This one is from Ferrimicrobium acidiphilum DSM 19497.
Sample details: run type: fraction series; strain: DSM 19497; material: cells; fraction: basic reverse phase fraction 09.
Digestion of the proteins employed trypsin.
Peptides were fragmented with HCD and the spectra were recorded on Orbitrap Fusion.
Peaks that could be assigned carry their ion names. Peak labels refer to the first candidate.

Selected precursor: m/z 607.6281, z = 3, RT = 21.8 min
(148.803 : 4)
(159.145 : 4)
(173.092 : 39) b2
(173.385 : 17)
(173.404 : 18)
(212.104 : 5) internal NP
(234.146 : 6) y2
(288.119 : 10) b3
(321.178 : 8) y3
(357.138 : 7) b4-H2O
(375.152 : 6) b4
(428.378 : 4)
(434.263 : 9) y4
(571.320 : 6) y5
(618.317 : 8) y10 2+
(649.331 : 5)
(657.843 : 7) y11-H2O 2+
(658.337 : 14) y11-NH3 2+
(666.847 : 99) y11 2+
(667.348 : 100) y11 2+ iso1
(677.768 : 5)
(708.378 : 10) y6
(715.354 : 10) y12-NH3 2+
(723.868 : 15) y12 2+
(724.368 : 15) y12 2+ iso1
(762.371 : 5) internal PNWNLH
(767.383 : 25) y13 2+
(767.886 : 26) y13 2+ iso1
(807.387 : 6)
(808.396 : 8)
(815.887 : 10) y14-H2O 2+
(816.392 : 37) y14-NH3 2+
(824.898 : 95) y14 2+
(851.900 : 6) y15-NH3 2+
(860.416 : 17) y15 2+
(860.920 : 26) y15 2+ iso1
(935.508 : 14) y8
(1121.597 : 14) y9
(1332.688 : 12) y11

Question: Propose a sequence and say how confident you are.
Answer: TADSNPNWNLHHLSSK (confident, 99%)

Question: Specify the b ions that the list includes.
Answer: b2, b3 and b4.

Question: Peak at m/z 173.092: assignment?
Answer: The ion b2 accounts for m/z 173.092: the first 2 residues (TA), charge 1+.

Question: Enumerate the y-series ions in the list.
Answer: y2, y3, y4, y5, y6, y8, y9, y10, y11, y12, y13, y14 and y15.